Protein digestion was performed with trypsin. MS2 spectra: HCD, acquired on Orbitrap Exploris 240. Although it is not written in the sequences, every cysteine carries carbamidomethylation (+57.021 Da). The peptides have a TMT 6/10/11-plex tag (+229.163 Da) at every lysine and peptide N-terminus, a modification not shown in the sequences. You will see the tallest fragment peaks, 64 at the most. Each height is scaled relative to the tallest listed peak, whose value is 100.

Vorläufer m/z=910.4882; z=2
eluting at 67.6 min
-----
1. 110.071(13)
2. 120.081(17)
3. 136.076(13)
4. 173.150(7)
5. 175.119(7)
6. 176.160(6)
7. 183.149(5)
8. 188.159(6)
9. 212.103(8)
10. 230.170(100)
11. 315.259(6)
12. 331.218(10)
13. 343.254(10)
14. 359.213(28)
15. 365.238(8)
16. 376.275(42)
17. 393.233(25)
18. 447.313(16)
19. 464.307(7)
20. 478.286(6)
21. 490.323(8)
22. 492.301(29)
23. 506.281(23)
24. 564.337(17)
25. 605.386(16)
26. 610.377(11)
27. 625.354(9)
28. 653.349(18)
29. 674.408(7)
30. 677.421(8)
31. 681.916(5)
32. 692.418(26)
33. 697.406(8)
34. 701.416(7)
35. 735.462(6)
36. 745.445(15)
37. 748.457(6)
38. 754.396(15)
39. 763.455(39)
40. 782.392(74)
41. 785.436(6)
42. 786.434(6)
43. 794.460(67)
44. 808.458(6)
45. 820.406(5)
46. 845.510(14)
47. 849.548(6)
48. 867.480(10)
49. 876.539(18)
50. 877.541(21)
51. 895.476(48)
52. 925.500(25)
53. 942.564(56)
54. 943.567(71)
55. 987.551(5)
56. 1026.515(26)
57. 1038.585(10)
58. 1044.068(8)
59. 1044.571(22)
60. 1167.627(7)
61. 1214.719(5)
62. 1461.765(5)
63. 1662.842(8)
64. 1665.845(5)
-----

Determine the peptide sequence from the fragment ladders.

In neutral form, the 2+ precursor at m/z 910.4882 has a mass of 1818.962 Da.

y ladder, starting at 19.018 for water plus a proton, read from the C-terminus:
y1 376.275: +357.257 = K(+229.16)
y2 447.313: +71.038 = A
y3 610.377: +163.064 = Y
y4 697.406: +87.029 = S
y5 794.460: +97.054 = P
y6 925.500: +131.040 = M
y7 1038.585: +113.085 = L/I
y8 1167.627: +129.042 = E
y10 1461.765: +294.138 = tentatively F + F
The gap from the last y ion to the whole peptide (MH+) is 358.20, which corresponds to E with the terminal +229.16

Take a proton (1.007) as the start and read the b series from the N-terminus:
b1 359.213: +358.206 = E with the terminal +229.16
b2 506.281: +147.068 = F
b3 653.349: +147.068 = F
b4 782.392: +129.043 = E
b5 895.476: +113.084 = L/I
b6 1026.515: +131.039 = M

matched_peptide = EFFEIMPSYAK; calculated_mass = 1818.963 Da. The masses do not tell L from I, so that choice is not read from the ladders.

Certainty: 0.99
What each peak is: y1 = 376.275, y2 = 447.313, y3 = 610.377, y4 = 697.406, y5 = 794.460, y6 = 925.500, y7 = 1038.585, y8 = 1167.627, y10 = 1461.765, b1 = 359.213, b2 = 506.281, b3 = 653.349, b4 = 782.392, b5 = 895.476, b6 = 1026.515, a1 = 331.218, a2 = 478.286, a3 = 625.354, a4 = 754.396, a5 = 867.480, immonium F = 120.081, immonium Y = 136.076, intact tag = 230.170